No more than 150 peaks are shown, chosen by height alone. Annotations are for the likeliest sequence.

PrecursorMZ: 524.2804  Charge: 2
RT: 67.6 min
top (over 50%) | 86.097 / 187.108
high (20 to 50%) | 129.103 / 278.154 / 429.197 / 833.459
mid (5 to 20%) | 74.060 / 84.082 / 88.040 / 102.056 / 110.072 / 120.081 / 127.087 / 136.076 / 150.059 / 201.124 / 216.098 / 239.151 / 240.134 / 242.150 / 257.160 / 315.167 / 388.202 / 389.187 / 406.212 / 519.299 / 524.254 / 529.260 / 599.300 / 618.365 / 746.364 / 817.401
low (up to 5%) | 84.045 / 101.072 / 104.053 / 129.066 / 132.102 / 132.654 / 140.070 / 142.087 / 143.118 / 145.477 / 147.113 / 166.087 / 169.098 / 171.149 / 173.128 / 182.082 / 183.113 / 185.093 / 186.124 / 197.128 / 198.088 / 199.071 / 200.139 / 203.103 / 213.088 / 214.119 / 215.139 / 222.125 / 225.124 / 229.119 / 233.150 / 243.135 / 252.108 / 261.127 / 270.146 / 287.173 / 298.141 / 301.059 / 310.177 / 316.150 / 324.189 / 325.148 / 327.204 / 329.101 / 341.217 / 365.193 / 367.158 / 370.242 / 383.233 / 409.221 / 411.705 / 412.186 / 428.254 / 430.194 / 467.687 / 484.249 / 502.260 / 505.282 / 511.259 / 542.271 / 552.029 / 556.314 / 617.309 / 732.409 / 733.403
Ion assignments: imm. T = 74.060, imm. Q-NH3 = 84.045, imm. K-NH3 = 84.082, imm. L/I = 86.097, a(1) = 88.040, imm. Q = 101.072, imm. M = 104.053, y(1) = 150.059, internal-VT-CO = 173.128, internal-VT-H2O = 183.113, internal-NV-CO = 186.124, a(2) = 187.108, internal-TN-H2O = 198.088, internal-VT = 201.124, internal-NV = 214.119, internal-TN = 216.098, internal-IQ = 242.150, internal-QK = 257.160, y(2)-NH3 = 261.127, y(2) = 278.154, b(3)-H2O = 298.141, internal-VTN = 315.167, b(3) = 316.150, internal-NVI = 327.204, internal-VIQ = 341.217, y(3)-H2O = 388.202, y(3)-NH3 = 389.187, y(3) = 406.212, b(4)-H2O = 412.186, internal-TNVI = 428.254, b(4) = 430.194, y(4) = 519.299, b(5) = 529.260, y(5) = 618.365, y(6) = 732.409, y(7) = 833.459
Rank 1: DVTNVIQKM 99%
Chemical formula: C44H78N12O15S; Bonds covered: 7 of 8; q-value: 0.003; Protein match: Importin-8 (IPO8, O15397); Organism: Homo sapiens

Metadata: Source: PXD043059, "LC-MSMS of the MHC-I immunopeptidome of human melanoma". This sample is of Homo sapiens origin. Measurement was carried out with no protease digestion. Measurements were performed with orbitrap as the instrument.